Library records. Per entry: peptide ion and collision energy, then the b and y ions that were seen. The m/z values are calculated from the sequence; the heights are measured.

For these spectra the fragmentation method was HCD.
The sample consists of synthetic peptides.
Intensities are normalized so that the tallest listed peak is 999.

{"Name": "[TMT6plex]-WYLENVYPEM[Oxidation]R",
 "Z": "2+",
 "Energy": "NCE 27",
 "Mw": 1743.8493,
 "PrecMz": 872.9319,
 "mz_array": [175.1190, 322.1544, 416.2495, 548.2497, 579.3129, 692.3969, 711.3130, 810.3815, 821.4395, 924.4244, 935.4824, 1034.5509, 1053.4669, 1166.5510, 1197.6141, 1329.6144, 1423.7096, 1570.7449],
 "intensity_array": [375, 736, 999, 416, 513, 375, 264, 69, 597, 236, 319, 527, 166, 125, 721, 222, 291, 42],
 "annotation": ["y1", "y2", "b1", "y4", "b2", "b3", "y5", "y6", "b4", "y7", "b5", "b6", "y8", "y9", "b7", "y10", "b9", "b10"]}

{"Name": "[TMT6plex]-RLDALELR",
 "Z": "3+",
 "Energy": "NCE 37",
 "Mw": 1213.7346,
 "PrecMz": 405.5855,
 "mz_array": [175.1190, 193.6393, 250.1813, 288.2030, 307.6948, 343.2133, 399.7554, 417.2456, 464.2767, 499.3554, 520.8187, 530.3297, 601.3668, 614.3823, 685.4194, 716.3937, 798.5035, 829.4778, 927.5461],
 "intensity_array": [460, 190, 20, 599, 999, 230, 190, 260, 270, 20, 20, 230, 290, 60, 50, 70, 30, 40, 40],
 "annotation": ["y1", "b1++", "b2++", "y2", "b3++", "b4++", "b5++", "y3", "b6++", "b2", "b7++", "y4", "y5", "b3", "b4", "y6", "b5", "y7", "b6"]}

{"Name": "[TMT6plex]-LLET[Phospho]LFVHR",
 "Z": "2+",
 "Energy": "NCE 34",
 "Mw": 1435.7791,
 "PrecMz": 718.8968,
 "mz_array": [175.1190, 312.1779, 343.2543, 411.2463, 456.3383, 558.3147, 585.3809, 671.3987, 1026.5474, 1125.6158],
 "intensity_array": [999, 440, 739, 390, 330, 300, 370, 719, 100, 70],
 "annotation": ["y1", "y2", "b1", "y3", "b2", "y4", "b3", "y5", "b6", "b7"]}

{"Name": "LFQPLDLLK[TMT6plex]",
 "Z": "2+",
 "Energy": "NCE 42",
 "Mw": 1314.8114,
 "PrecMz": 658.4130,
 "mz_array": [261.1598, 376.2757, 389.2183, 489.3598, 602.4438, 717.4708, 830.5549, 927.6076],
 "intensity_array": [200, 999, 60, 699, 559, 470, 210, 470],
 "annotation": ["b2", "y1", "b3", "y2", "y3", "y4", "y5", "y6"]}

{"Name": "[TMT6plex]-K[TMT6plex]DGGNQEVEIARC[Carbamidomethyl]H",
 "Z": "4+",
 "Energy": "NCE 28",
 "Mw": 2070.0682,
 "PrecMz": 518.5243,
 "mz_array": [156.0768, 272.1265, 316.1074, 328.6685, 351.7312, 380.2419, 393.1898, 408.7526, 442.7240, 465.7741, 472.2085, 529.8034, 543.2456, 585.9966, 594.3246, 639.3402, 643.8589, 656.3297, 685.3175, 708.3802, 764.9222, 785.3723, 884.4407, 1013.4833],
 "intensity_array": [110, 20, 20, 90, 70, 10, 90, 60, 130, 210, 50, 619, 260, 60, 999, 170, 250, 230, 20, 290, 10, 370, 110, 10],
 "annotation": ["y1", "y4++", "y2", "y5++", "b2++", "b3++", "y6++", "b4++", "y7++", "b5++", "y3", "b6++", "y4", "b12+++", "b7++", "b13+++", "b8++", "y5", "y12++", "b9++", "b10++", "y6", "y7", "y8"]}

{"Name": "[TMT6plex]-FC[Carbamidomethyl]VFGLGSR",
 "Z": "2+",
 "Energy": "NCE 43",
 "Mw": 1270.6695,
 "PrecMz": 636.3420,
 "mz_array": [175.1190, 262.1510, 319.1725, 377.2386, 432.2565, 489.2780, 537.2693, 636.3377, 735.4148, 783.4061, 840.4276, 895.4454, 953.5116, 1010.5331],
 "intensity_array": [388, 46, 82, 233, 46, 119, 456, 999, 82, 160, 388, 132, 50, 23],
 "annotation": ["y1", "y2", "y3", "b1", "y4", "y5", "b2", "b3", "y7", "b4", "b5", "y8", "b6", "b7"]}